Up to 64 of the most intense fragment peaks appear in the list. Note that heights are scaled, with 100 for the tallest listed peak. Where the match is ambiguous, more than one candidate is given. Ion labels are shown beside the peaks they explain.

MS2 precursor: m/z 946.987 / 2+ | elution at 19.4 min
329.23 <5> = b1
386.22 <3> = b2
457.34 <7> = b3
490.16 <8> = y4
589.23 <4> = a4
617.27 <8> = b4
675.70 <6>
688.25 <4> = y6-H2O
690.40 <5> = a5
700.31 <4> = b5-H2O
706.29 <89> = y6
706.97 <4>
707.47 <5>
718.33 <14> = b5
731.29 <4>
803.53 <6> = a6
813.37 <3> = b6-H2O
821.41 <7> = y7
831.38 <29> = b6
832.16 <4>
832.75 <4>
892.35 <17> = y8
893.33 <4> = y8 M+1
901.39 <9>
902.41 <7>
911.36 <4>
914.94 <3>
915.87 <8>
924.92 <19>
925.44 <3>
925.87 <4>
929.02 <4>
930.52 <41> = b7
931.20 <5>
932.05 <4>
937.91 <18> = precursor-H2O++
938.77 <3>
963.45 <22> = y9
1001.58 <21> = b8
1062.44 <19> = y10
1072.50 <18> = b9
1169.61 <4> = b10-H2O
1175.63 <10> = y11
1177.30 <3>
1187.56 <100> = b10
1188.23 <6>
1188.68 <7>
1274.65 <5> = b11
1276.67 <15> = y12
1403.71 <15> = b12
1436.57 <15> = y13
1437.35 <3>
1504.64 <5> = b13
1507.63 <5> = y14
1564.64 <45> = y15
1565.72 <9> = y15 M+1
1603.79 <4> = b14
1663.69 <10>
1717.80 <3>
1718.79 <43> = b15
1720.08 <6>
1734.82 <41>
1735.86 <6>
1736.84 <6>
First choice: (+229.16)-VGAC(+57.02)TLVAADSETVDR, 0.99
PTMs: a TMT 6/10/11-plex tag on the N-terminus and carbamidomethylation on C4 | Bonds covered: 15 of 15 | From protein: Aspartate aminotransferase (aspC, P00509) | Residues: 255-270

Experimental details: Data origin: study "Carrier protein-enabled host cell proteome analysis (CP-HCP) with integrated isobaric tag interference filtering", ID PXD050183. The sample material stems from Escherichia coli. Sample details: strain: DH5-alpha; material: cell lysate digest; medium: LB broth. Proteins were subjected to digestion with trypsin. Instrument: Orbitrap Fusion, CID. The fragment scans are low resolution (about ±0.5 m/z).